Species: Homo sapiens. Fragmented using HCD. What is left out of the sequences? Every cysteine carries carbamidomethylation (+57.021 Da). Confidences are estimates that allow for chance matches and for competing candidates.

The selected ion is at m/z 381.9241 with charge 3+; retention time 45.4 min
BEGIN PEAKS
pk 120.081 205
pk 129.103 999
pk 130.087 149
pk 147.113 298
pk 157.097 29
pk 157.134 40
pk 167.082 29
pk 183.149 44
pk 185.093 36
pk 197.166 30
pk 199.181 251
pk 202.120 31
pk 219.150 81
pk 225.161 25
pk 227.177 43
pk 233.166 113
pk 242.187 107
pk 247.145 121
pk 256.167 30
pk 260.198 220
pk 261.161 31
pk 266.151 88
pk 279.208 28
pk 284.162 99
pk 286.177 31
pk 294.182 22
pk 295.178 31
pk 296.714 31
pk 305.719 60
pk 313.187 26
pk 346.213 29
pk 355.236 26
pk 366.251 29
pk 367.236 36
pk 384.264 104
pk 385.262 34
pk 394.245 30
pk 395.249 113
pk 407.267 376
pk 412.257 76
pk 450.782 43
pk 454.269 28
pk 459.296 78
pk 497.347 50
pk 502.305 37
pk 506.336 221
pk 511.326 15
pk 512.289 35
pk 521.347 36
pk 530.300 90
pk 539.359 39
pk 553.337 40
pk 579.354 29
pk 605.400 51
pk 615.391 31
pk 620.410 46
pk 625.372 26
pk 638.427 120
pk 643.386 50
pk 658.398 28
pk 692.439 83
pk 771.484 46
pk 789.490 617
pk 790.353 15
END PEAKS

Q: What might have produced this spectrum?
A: LIKPSVVFLK - high, 99%

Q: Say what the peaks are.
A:
imm. F: 120.08
y1-H2O+: 129.10
y1-NH3+: 130.09
y1+: 147.11
internal PS-CO: 157.10
internal PS-H2O: 167.08
internal PS: 185.09
a2+: 199.18
internal VF-CO: 219.15
b2+: 227.18
internal FL-CO: 233.17
y2-H2O+: 242.19
internal VF: 247.15
y2+: 260.20
internal FL: 261.16
internal PSV-H2O: 266.15
internal PSV: 284.16
internal SVV: 286.18
internal KPS-H2O: 295.18
internal KPS: 313.19
internal VVF: 346.21
y7++: 395.25
y3+: 407.27
internal KPSV: 412.26
y8-NH3++: 450.78
y8++: 459.30
y4+: 506.34
b5-H2O+: 521.35
internal PSVVF: 530.30
b5+: 539.36
y5+: 605.40
b6-H2O+: 620.41
b6+: 638.43
internal PSVVFL: 643.39
y6+: 692.44
y7-H2O+: 771.48
y7+: 789.49

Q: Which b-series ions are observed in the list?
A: b2, b5 and b6.

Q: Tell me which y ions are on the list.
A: y1, y2, y3, y4, y5, y6, y7 and y8.

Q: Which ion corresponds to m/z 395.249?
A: The peak at m/z 395.249 belongs to y7++, i.e. the last 7 residues (PSVVFLK), charge 2+.